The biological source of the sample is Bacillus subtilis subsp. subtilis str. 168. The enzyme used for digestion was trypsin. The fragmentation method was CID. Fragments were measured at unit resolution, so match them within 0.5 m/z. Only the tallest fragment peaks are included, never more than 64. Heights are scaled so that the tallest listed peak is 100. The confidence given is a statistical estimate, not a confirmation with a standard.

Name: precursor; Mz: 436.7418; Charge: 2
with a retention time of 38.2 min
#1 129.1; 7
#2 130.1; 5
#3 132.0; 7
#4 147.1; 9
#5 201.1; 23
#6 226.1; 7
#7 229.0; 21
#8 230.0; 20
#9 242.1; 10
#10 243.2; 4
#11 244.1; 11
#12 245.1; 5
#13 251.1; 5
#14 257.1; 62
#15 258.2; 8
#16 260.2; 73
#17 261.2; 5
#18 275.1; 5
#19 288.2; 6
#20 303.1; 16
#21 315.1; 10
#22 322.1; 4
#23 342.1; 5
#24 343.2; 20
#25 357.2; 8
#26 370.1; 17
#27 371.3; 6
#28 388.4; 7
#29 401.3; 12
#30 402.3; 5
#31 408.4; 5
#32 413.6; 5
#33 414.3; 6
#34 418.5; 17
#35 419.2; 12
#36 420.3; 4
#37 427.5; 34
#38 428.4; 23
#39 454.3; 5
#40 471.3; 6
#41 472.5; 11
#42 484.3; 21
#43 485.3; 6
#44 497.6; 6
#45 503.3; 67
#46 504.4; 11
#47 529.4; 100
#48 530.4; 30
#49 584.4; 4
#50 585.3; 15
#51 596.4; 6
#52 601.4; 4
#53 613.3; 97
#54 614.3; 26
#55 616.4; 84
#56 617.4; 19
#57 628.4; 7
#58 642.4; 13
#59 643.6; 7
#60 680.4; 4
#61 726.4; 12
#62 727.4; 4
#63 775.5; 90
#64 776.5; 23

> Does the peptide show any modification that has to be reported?
Nope.

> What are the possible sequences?
QQLDQLK
Probability: 98%
Next best: nothing close

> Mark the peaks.
129.1 is y1-18; 147.1 is y1; 229.0 is a2; 242.1 is y2-18; 257.1 is b2; 260.2 is y2; 342.1 is a3; 388.4 is y3; 427.5 is parent-18^2; 503.3 is y4; 504.4 is y4 13C; 585.3 is a5; 613.3 is b5; 614.3 is b5 13C; 616.4 is y5; 617.4 is y5 13C; 726.4 is b6

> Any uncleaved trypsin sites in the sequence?
It has none.

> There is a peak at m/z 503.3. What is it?
m/z 503.3 = y4; the last 4 residues (DQLK), charge 1+.

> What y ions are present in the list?
y1, y2, y3, y4 and y5.